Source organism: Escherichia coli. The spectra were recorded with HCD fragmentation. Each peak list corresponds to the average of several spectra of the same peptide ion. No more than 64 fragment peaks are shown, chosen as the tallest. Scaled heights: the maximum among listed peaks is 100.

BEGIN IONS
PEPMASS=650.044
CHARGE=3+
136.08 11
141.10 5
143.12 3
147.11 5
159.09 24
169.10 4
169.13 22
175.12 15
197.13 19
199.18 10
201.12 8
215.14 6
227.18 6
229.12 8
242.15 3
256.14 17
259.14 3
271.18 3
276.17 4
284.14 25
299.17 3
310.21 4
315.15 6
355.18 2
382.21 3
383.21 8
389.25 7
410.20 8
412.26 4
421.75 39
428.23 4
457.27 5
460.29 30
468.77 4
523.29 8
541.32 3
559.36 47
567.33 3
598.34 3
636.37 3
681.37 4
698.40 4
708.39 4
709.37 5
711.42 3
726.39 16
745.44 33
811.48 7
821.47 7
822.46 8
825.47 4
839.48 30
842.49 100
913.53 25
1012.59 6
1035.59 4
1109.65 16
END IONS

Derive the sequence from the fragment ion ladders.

Neutral precursor mass: 1947.110 Da, from m/z 650.044 at charge 3+.

y ladder, read from the C-terminal end, beginning with water plus a proton (19.018):
y1 175.12: +156.10 = R
y2 276.17: +101.05 = T
y3 389.25: +113.08 = L/I
y4 460.29: +71.04 = A
y5 559.36: +99.07 = V
y6 745.44: +186.08 = W
y7 842.49: +97.05 = P
y8 913.53: +71.04 = A
y9 1012.59: +99.06 = V
y10 1109.65: +97.06 = P
Mass difference, last y ion to MH+: 838.47 = an unread stretch

b series read N-terminus first; origin at a proton (1.007):
b2 227.18: +226.17 = tentatively L/I + L/I
b4 541.32: +314.14 = a gap (could be Q + W, in either order)
b5 598.34: +57.02 = G
b? 726.39: +128.05 = a gap (could be Q, or A + G, in either order)
b? 839.48: +113.09 = L/I

Partial sequence: [gap 226.17][gap 314.14]G[gap 128.05]LPVAPWVALTR. Any L could be I.

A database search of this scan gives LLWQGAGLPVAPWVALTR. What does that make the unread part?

226.17 Da is LL, whose residues add up to 226.168.
314.14 Da is WQ, whose residues add up to 314.138.
128.05 Da is AG, whose residues add up to 128.059.
Calculated mass 1947.109 Da; observed 1947.110 Da.

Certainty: 0.99
Peak identities: int. AP-CO (141.10) | W immonium (159.09) | int. AP (169.10) | int. PV-CO (169.13) | y1+ (175.12) | int. PV (197.13) | a2+ (199.18) | int. LT (215.14) | b2+ (227.18) | int. AGL (242.15) | int. PW-CO (256.14) | y2-NH3+ (259.14) | y5-H2O++ (271.18) | y2+ (276.17) | int. PW (284.14) | int. GAGL (299.17) | int. LPV (310.21) | int. WQ (315.15) | int. APW (355.18) | int. PWV (383.21) | y3+ (389.25) | y7++ (421.75) | int. LWQ (428.23) | y8++ (457.27) | y4+ (460.29) | b4+ (541.32) | y5+ (559.36) | int. PWVAL (567.33) | b5+ (598.34) | a7+ (698.40) | b7-H2O+ (708.39) | b7-NH3+ (709.37) | b7+ (726.39) | y6+ (745.44) | a8+ (811.48) | b8-H2O+ (821.47) | b8-NH3+ (822.46) | y7-NH3+ (825.47) | b8+ (839.48) | y7+ (842.49) | y8+ (913.53) | y9+ (1012.59) | y10+ (1109.65)